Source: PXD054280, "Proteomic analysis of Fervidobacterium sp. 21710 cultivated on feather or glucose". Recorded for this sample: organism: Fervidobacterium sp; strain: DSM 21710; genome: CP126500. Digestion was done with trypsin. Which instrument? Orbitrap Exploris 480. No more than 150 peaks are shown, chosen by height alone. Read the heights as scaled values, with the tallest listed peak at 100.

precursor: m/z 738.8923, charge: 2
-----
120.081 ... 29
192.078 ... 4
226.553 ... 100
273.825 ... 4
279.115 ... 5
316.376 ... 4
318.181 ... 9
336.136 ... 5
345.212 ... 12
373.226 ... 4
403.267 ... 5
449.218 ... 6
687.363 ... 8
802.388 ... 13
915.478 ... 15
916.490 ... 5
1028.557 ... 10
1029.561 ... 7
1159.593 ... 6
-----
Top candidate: LGFMLLDLNDPTK - secure
PTMs: none
Elemental formula: C67H109N15O20S
Explained intensity: 52%
Bond coverage: 6 of 12
Stretches of unproven order: L1-F3, L8-D10, P11-K13
Marked peaks:
- 345.212: y3
- 687.363: y6
- 802.388: y7
- 915.478: y8
- 1028.557: y9
- 1159.593: y10
- 318.181: b3
- 449.218: b4
- 279.115: int. FM
- 336.136: int. GFM
- 120.081: imm F
- 916.490: y8 M+1
- 1029.561: y9 M+1